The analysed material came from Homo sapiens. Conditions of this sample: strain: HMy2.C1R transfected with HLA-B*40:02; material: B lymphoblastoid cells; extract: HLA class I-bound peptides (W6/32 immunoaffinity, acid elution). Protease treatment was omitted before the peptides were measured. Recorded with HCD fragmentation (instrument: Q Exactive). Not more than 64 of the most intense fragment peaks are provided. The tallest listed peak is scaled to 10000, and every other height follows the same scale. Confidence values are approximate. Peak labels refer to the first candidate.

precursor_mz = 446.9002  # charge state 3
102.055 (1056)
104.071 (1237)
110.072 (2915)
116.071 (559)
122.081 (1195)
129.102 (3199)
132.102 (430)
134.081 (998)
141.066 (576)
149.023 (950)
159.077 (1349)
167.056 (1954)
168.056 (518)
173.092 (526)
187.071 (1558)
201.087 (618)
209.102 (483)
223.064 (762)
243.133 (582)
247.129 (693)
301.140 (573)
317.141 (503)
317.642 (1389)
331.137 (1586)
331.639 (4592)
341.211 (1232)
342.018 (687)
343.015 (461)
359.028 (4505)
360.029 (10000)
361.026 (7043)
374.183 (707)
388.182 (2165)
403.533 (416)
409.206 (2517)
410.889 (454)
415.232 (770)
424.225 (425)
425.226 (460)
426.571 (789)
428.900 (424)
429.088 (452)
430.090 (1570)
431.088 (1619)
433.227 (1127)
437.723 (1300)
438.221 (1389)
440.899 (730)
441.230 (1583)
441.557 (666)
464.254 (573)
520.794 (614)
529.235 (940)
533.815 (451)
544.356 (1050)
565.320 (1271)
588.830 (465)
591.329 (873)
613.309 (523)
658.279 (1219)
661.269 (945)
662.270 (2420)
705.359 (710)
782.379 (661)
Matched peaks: 132.10 is y1 +L, 544.36 is y4 +KRQ, 341.21 is y5(2+) +H, 529.24 is b4, 658.28 is b5 +E, 243.13 is y2-NH3, 440.90 is precursor-H2O(3+), 441.23 is precursor-NH3(3+), 102.06 is imm E, 110.07 is imm H
Peptide: RENEEHKRQL, highly likely
Chemical formula: C54H91N21O19
Backbone bonds with an ion: 4 of 9
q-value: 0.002
Protein match: TRAF2 and NCK-interacting protein kinase (TNIK, Q9UKE5)
Location: 378-387
Precursor neutral mass: 1337.679 Da
Order taken from the database: R1-E4, K7-Q9